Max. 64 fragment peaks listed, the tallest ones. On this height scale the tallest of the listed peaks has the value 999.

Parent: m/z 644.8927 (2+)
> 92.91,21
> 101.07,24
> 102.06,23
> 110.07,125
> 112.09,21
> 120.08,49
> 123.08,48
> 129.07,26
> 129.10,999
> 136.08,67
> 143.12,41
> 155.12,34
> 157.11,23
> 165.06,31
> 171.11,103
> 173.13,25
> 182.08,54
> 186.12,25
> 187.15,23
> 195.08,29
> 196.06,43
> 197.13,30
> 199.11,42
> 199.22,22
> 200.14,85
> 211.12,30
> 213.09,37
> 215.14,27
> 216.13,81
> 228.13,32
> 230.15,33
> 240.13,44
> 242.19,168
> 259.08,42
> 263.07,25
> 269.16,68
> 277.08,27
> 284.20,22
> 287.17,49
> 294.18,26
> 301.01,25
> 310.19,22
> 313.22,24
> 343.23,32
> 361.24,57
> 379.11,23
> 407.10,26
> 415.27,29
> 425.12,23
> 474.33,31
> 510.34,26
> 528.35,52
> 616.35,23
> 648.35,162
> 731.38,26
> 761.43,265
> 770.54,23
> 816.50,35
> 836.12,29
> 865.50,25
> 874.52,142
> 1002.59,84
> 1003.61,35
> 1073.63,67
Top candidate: SKAKIIGGPRVY
Probability: 99%
PTMs: none | Chemical formula: C59H101N17O15 | Precursor mass error: +3.5 ppm | Intensity explained: 28% | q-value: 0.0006 | Precursor neutral mass: 1287.771 Da | Residues the ladder does not order: S1-K2, G7-V11
Annotation: y7 = 761.43; y6 = 648.35; y8 = 874.52; b2 = 216.13; b3-H2O = 269.16; imm. Y = 136.08; y1 = 182.08; b5 = 528.35; b3 = 287.17; b2-NH3 = 199.11; int(IGG) = 228.13; b4 = 415.27; b5-H2O = 510.34; int(AKI) = 313.22; int(IIG) = 284.20; imm. R-NH3 = 112.09

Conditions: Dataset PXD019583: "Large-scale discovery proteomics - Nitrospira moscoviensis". Organism: Nitrospira moscoviensis. Sample conditions: strain: M-1; genome: NZ_CP011801.1; material: cells; medium: NOB mineral salts medium with nitrite; setting: membrane bioreactor, steady state; extract: membrane protein fraction (DDM solubilised). The peptides come from proteins digested with chymotrypsin. MS instrument: Q Exactive.